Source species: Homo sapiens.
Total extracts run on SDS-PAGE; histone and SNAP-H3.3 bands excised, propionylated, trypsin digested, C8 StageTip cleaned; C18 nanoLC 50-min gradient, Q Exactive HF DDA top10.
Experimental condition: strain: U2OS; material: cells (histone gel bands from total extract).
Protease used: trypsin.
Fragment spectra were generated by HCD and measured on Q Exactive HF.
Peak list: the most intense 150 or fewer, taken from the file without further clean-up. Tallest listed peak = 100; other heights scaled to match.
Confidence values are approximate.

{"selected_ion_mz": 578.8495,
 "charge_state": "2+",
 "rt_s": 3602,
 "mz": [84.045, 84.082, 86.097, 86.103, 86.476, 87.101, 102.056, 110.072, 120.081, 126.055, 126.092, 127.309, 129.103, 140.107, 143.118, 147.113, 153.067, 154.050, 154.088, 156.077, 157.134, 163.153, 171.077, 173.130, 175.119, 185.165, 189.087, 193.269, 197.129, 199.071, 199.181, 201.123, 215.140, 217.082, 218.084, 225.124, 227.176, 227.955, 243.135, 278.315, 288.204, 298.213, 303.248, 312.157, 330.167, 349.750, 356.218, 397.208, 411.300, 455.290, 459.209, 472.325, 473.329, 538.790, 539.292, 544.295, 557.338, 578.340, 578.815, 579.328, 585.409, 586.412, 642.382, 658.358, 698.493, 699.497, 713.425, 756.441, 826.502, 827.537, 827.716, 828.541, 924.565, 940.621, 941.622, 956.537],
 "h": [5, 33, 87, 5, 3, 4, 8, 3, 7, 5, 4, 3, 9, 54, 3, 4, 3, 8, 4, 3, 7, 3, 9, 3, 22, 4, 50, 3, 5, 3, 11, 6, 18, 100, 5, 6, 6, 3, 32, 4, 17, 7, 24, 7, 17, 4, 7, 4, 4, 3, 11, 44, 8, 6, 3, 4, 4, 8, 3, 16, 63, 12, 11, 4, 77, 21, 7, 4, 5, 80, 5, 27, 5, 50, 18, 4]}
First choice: SELELLK(prop)LR
Certainty: 90%
Modified residues: propionylation on K7 | Calculated mass: 1155.6863 Da | Precursor mass error: -1.6 ppm | Share of listed intensity explained: 72% | Cleavages seen: 7 of 8 | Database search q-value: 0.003 | Protein: Xaa-Arg dipeptidase (PM20D2, Q8IYS1) | Location: 18-26 | Residues whose order the peaks leave open: S1-E2
Matched peaks:
  175.119 y(1) +R
  288.204 y(2) +L
  472.325 y(3) +K(prop)
  585.409 y(4) +L
  698.493 y(5) +L
  349.750 y(5)++
  827.537 y(6) +E
  940.621 y(7) +L
  217.082 b(2) +SE
  330.167 b(3) +L
  459.209 b(4) +E
  199.071 b(2)-H2O
  312.157 b(3)-H2O
  189.087 a(2)
  199.181 int(LL-CO)
  215.140 int(EL-CO)
  225.124 int(EL-H2O)
  227.176 int(LL)
  243.135 int(EL)
  298.213 int(LK(prop))
  356.218 int(LEL)
  411.300 int(LLK(prop))
  84.045 imm. E-H2O
  86.097 imm. L/I
  102.056 imm. E
  87.101 imm. L/I isotope
  218.084 b(2) isotope
  473.329 y(3) isotope
  586.412 y(4) isotope
  699.497 y(5) isotope
  828.541 y(6) isotope
  941.622 y(7) isotope